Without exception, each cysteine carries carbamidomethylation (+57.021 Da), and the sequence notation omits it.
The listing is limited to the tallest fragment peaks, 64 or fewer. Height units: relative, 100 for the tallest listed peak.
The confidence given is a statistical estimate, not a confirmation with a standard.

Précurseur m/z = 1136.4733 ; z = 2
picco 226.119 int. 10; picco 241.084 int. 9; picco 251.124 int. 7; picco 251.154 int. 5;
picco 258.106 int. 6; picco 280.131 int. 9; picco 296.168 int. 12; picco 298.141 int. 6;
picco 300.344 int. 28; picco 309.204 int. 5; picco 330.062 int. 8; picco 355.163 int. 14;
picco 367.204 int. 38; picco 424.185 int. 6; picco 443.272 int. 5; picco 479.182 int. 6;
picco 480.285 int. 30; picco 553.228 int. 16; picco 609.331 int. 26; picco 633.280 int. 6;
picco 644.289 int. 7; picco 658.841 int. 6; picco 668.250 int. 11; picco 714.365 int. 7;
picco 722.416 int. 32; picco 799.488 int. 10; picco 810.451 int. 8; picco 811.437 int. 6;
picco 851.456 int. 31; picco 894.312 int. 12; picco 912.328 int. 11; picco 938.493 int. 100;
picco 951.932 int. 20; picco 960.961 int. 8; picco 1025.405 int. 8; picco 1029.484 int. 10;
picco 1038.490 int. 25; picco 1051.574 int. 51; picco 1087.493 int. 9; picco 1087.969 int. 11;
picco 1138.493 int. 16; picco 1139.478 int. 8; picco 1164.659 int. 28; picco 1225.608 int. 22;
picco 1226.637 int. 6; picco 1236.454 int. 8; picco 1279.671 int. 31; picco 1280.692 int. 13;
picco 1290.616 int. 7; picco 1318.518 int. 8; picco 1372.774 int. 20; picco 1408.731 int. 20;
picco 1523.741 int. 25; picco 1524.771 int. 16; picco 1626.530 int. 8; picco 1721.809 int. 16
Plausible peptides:
* VGS(ph)ES(ph)EDEDLLSELELADR(+6) (confidence 0.99)
Modifications: phosphorylation on S3, phosphorylation on S5 and a heavy SILAC label on R19 | Calculated mass: 2270.9176 Da | Mass error: +6.4 ppm | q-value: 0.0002 | Protein match: snRNA-activating protein complex subunit 4 (SNAPC4, Q5SXM2) | Position in protein: 1396-1414 | Organism: Homo sapiens | Observed mass: 2270.932 Da
Assigned peaks: 938.493 (y8), 1051.574 (y9), 367.204 (y3), 722.416 (y6), 1279.671 (y11), 851.456 (y7), 480.285 (y4), 1164.659 (y10), 609.331 (y5), 1523.741 (y13), 1408.731 (y12), 1721.809 (y15-H3PO4), 355.163 (b4-H3PO4), 296.168 (y2), 226.119 (b3-H3PO4), 1087.493 (p-H3PO4²⁺)

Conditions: Organism(s): Homo sapiens. SDS/TCEP lysis, SP3 digestion with Lys-C/trypsin, TiO2 then Fe-NTA phosphopeptide enrichment, high-pH C18 fractionation into 12 concatenated fractions; SILAC (light/medium/heavy) analysed on Q Exactive HF-X. Conditions of this sample: strain: Jurkat (CD22BBz CAR clone) co-incubated with NALM6; material: cells; time: 15 min co-incubation; extract: phosphopeptides (TiO2 and Fe-NTA enrichment); fraction: high pH fraction 6. The digestion used trypsin. Setup: Q Exactive HF-X, HCD.